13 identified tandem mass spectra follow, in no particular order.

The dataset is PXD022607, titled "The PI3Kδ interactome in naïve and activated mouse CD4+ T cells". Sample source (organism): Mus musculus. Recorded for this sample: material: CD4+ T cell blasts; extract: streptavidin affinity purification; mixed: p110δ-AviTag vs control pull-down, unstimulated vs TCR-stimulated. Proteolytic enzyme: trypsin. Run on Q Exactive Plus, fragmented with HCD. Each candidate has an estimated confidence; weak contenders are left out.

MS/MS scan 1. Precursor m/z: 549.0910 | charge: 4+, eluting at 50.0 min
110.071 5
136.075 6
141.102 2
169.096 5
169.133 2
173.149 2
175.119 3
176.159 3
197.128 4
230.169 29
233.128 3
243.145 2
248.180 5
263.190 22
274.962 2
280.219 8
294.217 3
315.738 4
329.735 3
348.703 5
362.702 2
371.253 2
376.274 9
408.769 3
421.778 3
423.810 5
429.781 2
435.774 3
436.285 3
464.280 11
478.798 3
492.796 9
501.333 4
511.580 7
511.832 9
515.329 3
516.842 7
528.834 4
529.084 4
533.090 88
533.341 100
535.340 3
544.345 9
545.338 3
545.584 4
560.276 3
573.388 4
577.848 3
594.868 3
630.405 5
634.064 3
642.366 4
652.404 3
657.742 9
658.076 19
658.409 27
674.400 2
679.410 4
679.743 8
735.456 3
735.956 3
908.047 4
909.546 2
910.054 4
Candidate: (tmt)-K(tmt)AM(ox)ENIGELK(tmt)K(tmt)
How sure: 0.90
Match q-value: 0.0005
Organism: Mus musculus
Peak annotations: whole tag 230.169, b1²⁺ 294.217, b2²⁺ 329.735, y1 376.274, y3²⁺ 423.810, y5²⁺ 516.842, parent-CH4SO⁴⁺ 533.090, parent-CH4SO⁴⁺ iso1 533.341, y6²⁺ 573.388, y7²⁺ 630.405, b10²⁺ 909.546, b10²⁺ iso1 910.054

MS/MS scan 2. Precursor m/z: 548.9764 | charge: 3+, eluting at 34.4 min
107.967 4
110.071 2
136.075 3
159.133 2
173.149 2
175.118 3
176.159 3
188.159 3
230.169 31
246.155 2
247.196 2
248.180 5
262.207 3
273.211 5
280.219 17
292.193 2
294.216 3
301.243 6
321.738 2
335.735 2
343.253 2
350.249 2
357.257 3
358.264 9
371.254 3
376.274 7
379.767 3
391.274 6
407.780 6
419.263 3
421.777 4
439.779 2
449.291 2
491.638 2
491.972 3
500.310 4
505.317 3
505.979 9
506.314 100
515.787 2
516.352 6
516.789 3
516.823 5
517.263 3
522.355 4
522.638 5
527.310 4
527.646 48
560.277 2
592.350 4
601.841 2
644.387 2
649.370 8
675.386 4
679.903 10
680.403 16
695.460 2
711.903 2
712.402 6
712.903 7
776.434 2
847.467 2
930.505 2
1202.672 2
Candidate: (tmt)-K(tmt)M(ox)ATM(ox)SEK(tmt)
How sure: 0.90
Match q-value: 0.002
Organism: Mus musculus
Peak annotations: whole tag 230.169, b1²⁺ 294.216, y1-H2O 358.264, y1 376.274, y2 505.317, parent-CH4SO³⁺ 527.646, y3 592.350, y4-CH4SO 675.386, y5-CH4SO 776.434, y6-CH4SO 847.467

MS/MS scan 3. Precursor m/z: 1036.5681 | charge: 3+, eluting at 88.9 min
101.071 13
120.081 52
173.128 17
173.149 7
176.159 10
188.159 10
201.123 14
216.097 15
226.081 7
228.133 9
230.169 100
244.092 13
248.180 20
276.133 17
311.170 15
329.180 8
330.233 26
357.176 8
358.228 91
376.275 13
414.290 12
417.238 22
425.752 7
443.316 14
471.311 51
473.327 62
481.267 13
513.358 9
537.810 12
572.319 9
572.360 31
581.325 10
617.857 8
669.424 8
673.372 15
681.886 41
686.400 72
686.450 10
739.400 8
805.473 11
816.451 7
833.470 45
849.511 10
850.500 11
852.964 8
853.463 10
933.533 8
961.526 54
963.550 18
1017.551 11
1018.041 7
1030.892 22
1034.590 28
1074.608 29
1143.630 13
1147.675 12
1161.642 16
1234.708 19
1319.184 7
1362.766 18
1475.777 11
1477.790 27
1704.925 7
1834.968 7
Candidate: (tmt)-QITNFQLSIENLDQSLANYGRPK(tmt)
How sure: 0.99
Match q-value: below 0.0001
Organism: Mus musculus
Peak annotations: immonium Q 101.071, immonium F 120.081, int. LS-CO 173.128, int. LS 201.123, int. TN 216.097, int. EN-H2O 226.081, int. NL 228.133, whole tag 230.169, int. EN 244.092, int. FQ 276.133, int. ITN-H2O 311.170, int. ITN 329.180, a1 330.233, int. IEN 357.176, b1 358.228, y1 376.275, a2 443.316, b2 471.311, y2 473.327, b3 572.360, y9²⁺ 617.857, y4-NH3 669.424, y10-NH3²⁺ 673.372, y10²⁺ 681.886, b4 686.400, y4 686.450, y11²⁺ 739.400, a5 805.473, b5 833.470, y5 849.511, y13²⁺ 852.964, y13²⁺ iso1 853.463, a6 933.533, b6 961.526, y6 963.550, parent-NH3³⁺ 1030.892, y7 1034.590, b7 1074.608, b8-H2O 1143.630, y8 1147.675, b8 1161.642, y9 1234.708, y21²⁺ 1319.184, y10 1362.766, y11 1477.790, y13 1704.925

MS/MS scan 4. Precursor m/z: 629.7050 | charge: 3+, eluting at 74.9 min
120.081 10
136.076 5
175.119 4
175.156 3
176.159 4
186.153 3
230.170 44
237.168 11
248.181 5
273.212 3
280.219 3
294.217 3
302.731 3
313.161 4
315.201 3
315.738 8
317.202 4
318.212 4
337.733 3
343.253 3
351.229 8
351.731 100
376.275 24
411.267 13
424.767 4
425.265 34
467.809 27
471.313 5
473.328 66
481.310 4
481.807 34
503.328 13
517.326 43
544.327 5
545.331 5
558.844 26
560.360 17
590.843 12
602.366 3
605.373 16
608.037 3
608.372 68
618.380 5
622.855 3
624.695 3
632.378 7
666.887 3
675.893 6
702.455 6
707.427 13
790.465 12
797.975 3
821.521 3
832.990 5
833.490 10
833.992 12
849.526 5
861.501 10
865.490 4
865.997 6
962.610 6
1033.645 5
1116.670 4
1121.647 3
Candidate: (tmt)-K(tmt)DFLAM(ox)FSPK(tmt)
How sure: 0.99
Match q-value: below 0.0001
Organism: Mus musculus
Peak annotations: immonium F 120.081, whole tag 230.170, y2²⁺ 237.168, b1²⁺ 294.217, b2²⁺ 351.731, y1 376.275, b3²⁺ 425.265, y2 473.328, b4²⁺ 481.807, b5²⁺ 517.326, y3 560.360, b6²⁺ 590.843, parent-CH4SO³⁺ 608.372, b2 702.455, y4 707.427, y5-CH4SO 790.465, a3 821.521, b3 849.526, y6-CH4SO 861.501, b4 962.610, b5 1033.645, y8-CH4SO 1121.647

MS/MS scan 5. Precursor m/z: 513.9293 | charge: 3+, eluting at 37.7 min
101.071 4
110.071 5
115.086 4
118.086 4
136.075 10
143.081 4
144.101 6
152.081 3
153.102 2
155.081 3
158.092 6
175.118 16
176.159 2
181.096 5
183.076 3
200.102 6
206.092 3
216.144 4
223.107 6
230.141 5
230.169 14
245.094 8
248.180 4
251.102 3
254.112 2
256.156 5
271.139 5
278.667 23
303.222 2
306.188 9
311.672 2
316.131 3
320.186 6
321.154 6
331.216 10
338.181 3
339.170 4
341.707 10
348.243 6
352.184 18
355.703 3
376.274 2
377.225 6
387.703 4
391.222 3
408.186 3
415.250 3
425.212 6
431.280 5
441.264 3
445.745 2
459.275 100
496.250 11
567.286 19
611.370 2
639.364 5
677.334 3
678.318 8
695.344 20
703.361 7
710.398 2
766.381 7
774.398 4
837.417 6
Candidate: (tmt)-TQPM(ox)AAQAASYR
How sure: 0.99
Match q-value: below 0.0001
Organism: Mus musculus
Peak annotations: immonium Q 101.071, int. AA-CO 115.086, immonium Y 136.075, int. AA 143.081, y1-NH3 158.092, y1 175.118, int. AQ 200.102, int. SY-CO 223.107, whole tag 230.169, int. PM(ox) 245.094, int. SY 251.102, int. AAQ 271.139, a1 303.222, int. PM(ox)A 316.131, y2-NH3 321.154, b1 331.216, y2 338.181, y6-H2O²⁺ 339.170, y3-NH3 408.186, y3 425.212, a2 431.280, b2-H2O 441.264, b2 459.275, y4 496.250, y5 567.286, b4-CH4SO 639.364, y6-H2O 677.334, y6-NH3 678.318, y6 695.344, b4 703.361, b5-CH4SO 710.398, y7 766.381, b5 774.398, y8 837.417

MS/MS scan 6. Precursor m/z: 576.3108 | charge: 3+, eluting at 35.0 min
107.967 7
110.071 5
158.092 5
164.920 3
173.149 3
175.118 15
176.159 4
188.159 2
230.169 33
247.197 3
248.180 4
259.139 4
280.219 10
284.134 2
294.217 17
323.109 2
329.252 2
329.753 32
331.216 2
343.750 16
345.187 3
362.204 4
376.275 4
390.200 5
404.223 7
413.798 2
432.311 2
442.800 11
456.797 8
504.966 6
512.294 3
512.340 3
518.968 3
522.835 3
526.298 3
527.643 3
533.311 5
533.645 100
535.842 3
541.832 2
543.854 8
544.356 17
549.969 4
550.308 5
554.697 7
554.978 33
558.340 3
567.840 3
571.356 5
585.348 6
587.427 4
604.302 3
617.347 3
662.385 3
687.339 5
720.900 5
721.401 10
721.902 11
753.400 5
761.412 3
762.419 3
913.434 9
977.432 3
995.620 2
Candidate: (tmt)-K(tmt)VPEM(ox)SSM(ox)ATR
How sure: 0.90
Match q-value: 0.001
Organism: Mus musculus
Peak annotations: y1-NH3 158.092, y1 175.118, whole tag 230.169, y2-NH3 259.139, b1²⁺ 294.217, b2²⁺ 343.750, b4²⁺ 456.797, parent-CH4SO³⁺ 554.978, b1 587.427, y6-CH4SO 604.302, b7²⁺ 617.347, y9-CH4SO 977.432, b5-CH4SO 995.620

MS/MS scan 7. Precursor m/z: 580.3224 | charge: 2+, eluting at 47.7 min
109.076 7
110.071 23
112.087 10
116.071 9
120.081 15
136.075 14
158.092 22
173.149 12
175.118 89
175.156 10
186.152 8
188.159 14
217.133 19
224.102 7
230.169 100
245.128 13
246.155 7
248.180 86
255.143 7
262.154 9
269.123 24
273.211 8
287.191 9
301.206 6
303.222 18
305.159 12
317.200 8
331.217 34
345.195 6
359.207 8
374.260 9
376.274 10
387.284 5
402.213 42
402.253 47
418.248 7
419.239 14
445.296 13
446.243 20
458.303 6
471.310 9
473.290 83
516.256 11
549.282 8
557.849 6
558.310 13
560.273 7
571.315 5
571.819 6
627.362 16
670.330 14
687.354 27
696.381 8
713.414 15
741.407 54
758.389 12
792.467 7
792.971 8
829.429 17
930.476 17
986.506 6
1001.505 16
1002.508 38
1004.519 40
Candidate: (tmt)-TAAPGNPFR
How sure: 0.99
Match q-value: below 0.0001
Organism: Mus musculus
Peak annotations: immonium R-NH3 112.087, immonium F 120.081, y1-NH3 158.092, y1 175.118, int. PF-CO 217.133, whole tag 230.169, int. PF 245.128, int. PGN 269.123, a1 303.222, y2-NH3 305.159, b1 331.217, a2 374.260, y3-NH3 402.213, b2 402.253, y3 419.239, a3 445.296, b3 473.290, y4-NH3 516.256, parent-H2O²⁺ 571.315, parent-H2O²⁺ iso1 571.819, b5 627.362, y6-NH3 670.330, y6 687.354, a6 713.414, b6 741.407, y7 758.389, y8 829.429

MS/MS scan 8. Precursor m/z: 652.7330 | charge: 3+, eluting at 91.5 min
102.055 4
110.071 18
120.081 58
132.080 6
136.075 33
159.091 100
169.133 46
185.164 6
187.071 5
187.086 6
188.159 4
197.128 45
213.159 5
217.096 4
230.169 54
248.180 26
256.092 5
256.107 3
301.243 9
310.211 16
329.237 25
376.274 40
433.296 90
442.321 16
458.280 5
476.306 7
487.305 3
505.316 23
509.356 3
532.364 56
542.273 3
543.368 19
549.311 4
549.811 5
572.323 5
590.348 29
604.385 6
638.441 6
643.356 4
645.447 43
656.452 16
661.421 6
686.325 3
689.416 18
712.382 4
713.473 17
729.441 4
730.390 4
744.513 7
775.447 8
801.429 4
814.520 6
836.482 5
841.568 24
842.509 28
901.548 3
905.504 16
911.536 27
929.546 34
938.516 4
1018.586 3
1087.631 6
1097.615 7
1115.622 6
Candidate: (tmt)-VLTLGESWPVLVGK(tmt)
How sure: 0.99
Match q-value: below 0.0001
Organism: Mus musculus
Peak annotations: immonium E 102.055, immonium W 159.091, int. PV-CO 169.133, int. VL-CO 185.164, int. GE 187.071, int. PV 197.128, int. VL 213.159, whole tag 230.169, a1 301.243, int. PVL 310.211, b1 329.237, y1 376.274, y2 433.296, b2 442.321, y3 532.364, b3 543.368, b4-H2O 638.441, y4 645.447, b4 656.452, b5 713.473, y5 744.513, a6 814.520, y6 841.568, b6 842.509, a7 901.548, b7-H2O 911.536, b7 929.546, a8 1087.631, b8-H2O 1097.615, b8 1115.622

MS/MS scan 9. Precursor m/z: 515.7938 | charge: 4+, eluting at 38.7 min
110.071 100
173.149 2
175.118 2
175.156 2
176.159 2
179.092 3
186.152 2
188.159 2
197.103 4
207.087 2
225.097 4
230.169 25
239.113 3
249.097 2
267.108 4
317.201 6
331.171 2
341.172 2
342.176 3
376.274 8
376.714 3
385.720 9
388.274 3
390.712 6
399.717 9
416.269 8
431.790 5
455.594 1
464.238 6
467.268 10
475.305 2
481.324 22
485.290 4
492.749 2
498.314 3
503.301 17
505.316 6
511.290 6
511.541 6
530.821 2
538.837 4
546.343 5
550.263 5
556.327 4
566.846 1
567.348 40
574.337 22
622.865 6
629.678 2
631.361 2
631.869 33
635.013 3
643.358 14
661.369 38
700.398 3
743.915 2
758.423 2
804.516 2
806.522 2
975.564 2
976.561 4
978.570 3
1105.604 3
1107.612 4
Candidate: (tmt)-SVSASHEGDVK(tmt)EK(tmt)
How sure: 0.99
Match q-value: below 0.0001
Organism: Mus musculus
Peak annotations: immonium H 110.071, int. SH-CO 197.103, int. SH-H2O 207.087, int. SH 225.097, whole tag 230.169, int. HE-CO 239.113, int. HE-H2O 249.097, int. HE 267.108, b1 317.201, y1 376.274, a2 388.274, b6-H2O²⁺ 390.712, b6²⁺ 399.717, b2 416.269, y3²⁺ 431.790, b7²⁺ 464.238, y8³⁺ 467.268, a3 475.305, y4²⁺ 481.324, b3-H2O 485.290, b8²⁺ 492.749, b3 503.301, y2 505.316, parent-H2O⁴⁺ 511.290, parent-NH3⁴⁺ 511.541, y5²⁺ 538.837, a4 546.343, b9²⁺ 550.263, b4-H2O 556.327, y6²⁺ 567.348, b4 574.337, y7-H2O²⁺ 622.865, y7²⁺ 631.869, b5-H2O 643.358, b5 661.369, y8²⁺ 700.398, y9²⁺ 743.915

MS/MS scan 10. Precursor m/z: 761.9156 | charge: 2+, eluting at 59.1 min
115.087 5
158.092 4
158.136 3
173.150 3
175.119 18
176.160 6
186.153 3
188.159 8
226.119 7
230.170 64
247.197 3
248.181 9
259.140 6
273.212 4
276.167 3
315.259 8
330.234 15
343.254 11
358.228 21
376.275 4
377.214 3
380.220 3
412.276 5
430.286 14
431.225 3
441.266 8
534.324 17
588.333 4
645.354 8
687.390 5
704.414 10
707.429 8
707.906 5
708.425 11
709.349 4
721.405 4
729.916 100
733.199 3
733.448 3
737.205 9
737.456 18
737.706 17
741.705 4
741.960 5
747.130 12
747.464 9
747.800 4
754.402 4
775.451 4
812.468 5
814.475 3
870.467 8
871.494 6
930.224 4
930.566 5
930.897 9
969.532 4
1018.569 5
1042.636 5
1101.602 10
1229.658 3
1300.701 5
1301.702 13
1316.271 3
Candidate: (tmt)-QM(ox)FGPQVLTTR
How sure: 0.99
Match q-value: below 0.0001
Organism: Mus musculus
Peak annotations: y1-NH3 158.092, y1 175.119, whole tag 230.170, y2-NH3 259.140, y2 276.167, a1 330.234, b1 358.228, y3 377.214, b2-CH4SO 441.266, b3-CH4SO 588.333, b4-CH4SO 645.354, b4 709.349, parent-CH4SO²⁺ 729.916, y7 814.475, b6-CH4SO 870.467, y8 871.494, b7-CH4SO 969.532, y9 1018.569, y10-CH4SO 1101.602, b9-H2O 1229.658

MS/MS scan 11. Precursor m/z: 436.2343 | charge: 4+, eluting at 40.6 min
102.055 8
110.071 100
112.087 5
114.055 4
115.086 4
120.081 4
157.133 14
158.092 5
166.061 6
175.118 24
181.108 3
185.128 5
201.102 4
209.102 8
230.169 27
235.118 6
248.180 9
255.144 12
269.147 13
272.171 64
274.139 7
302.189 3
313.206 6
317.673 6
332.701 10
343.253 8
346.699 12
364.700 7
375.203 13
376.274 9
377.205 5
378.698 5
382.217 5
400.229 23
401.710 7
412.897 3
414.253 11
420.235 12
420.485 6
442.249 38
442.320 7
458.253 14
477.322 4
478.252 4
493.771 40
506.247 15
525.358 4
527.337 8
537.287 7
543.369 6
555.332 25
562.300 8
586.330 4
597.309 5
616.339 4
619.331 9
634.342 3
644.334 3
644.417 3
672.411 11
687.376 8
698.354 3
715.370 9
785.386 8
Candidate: (tmt)-M(ox)ELHALSTGREPR
How sure: 0.99
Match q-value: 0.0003
Organism: Mus musculus
Peak annotations: immonium E 102.055, immonium H 110.071, immonium R-NH3 112.087, int. AL-CO 157.133, y1-NH3 158.092, y1 175.118, int. HA-CO 181.108, int. AL 185.128, int. HA 209.102, whole tag 230.169, y2-NH3 255.144, y2 272.171, y10³⁺ 375.203, b1 377.205, b4²⁺ 378.698, y7²⁺ 401.710, y11³⁺ 412.897, parent-CH4SO⁴⁺ 420.235, parent-CH4SO⁴⁺ iso1 420.485, b2-CH4SO 442.249, y8²⁺ 458.253, a2 478.252, y9²⁺ 493.771, b2 506.247, b3-CH4SO 555.332, y10²⁺ 562.300, y5-NH3 597.309, b3 619.331, y6-NH3 698.354, y7-NH3 785.386

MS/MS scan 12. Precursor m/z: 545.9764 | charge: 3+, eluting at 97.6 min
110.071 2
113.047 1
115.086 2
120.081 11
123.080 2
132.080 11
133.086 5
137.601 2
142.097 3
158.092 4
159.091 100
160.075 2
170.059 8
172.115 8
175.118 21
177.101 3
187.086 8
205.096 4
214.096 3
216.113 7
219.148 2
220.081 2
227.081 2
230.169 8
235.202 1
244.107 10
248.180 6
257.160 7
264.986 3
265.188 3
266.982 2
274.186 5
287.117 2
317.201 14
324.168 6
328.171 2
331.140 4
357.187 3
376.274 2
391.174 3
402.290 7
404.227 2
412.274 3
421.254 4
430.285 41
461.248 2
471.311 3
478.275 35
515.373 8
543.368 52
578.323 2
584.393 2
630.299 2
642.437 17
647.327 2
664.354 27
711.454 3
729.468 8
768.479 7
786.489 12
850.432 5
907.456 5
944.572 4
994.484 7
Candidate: (tmt)-SLLVSGWWGFVR
How sure: 0.99
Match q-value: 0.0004
Organism: Mus musculus
Peak annotations: immonium F 120.081, y1-NH3 158.092, immonium W 159.091, y1 175.118, int. GF-CO 177.101, int. GF 205.096, int. GW-CO 216.113, whole tag 230.169, int. GW 244.107, y2-NH3 257.160, y2 274.186, b1 317.201, y5-NH3²⁺ 324.168, int. SGW 331.140, int. WGF 391.174, a2 402.290, y3-NH3 404.227, b2-H2O 412.274, y3 421.254, b2 430.285, y4-NH3 461.248, y4 478.275, a3 515.373, b3 543.368, b4 642.437, y5-NH3 647.327, y5 664.354, b5-H2O 711.454, b5 729.468, b6-H2O 768.479, b6 786.489, y6 850.432, y7 907.456, y8 994.484

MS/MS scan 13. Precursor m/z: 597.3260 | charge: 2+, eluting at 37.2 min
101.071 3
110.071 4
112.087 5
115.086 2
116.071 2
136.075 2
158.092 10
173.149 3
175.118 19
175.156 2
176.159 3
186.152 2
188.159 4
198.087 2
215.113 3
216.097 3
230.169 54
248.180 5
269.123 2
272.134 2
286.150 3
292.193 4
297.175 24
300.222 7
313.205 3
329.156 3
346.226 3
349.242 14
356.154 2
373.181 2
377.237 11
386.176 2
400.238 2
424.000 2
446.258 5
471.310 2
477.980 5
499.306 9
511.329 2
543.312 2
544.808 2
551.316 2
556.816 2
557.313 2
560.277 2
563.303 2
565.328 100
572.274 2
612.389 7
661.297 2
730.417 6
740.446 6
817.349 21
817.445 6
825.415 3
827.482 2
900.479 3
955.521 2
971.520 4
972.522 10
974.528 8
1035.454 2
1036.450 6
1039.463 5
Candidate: (tmt)-M(ox)SVLQSQR
How sure: 0.90
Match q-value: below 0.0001
Organism: Mus musculus
Peak annotations: immonium Q 101.071, immonium R-NH3 112.087, y1-NH3 158.092, y1 175.118, whole tag 230.169, y2-NH3 286.150, y3-NH3 373.181, b2-CH4SO 400.238, b3-CH4SO 499.306, b3 563.303, parent-CH4SO²⁺ 565.328, b4-CH4SO 612.389, y6 730.417, b5-CH4SO 740.446, y7 817.445, b6-CH4SO 827.482